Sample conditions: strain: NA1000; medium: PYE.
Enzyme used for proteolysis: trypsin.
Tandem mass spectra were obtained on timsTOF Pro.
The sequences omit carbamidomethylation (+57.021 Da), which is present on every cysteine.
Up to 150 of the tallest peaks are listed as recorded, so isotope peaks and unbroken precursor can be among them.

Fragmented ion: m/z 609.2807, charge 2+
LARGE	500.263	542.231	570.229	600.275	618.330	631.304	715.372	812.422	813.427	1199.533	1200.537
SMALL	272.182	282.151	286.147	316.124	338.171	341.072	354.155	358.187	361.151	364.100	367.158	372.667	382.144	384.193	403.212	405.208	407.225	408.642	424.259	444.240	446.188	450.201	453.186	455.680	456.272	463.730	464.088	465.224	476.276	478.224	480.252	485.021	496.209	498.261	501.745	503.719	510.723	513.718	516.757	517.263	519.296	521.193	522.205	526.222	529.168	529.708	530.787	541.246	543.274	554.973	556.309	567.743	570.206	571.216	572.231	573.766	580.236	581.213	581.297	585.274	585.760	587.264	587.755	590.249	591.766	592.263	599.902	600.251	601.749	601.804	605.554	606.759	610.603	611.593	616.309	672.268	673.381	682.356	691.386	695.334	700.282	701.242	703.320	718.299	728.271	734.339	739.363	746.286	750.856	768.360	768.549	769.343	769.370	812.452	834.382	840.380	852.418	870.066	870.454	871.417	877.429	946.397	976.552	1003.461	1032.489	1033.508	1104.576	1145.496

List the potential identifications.
QSYAHMPMPR
Confidence in the match: 99%

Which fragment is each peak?
403.21 → y3
500.26 → y4
631.30 → y5
768.36 → y6
501.75 → y8++
450.20 → b4
587.26 → b5
718.30 → b6
946.40 → b8
361.15 → b3-H2O
570.23 → b5-NH3
700.28 → b6-H2O
513.72 → b9-NH3++
600.28 → p-H2O++
769.37 → y6 iso1

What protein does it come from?
Zn-dependent protease TldD (CCNA_03522, A0A0H3CDI5), residues 349 to 358.

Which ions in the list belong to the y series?
y3, y4, y5, y6 and y8.

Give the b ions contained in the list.
b4, b5, b6 and b8.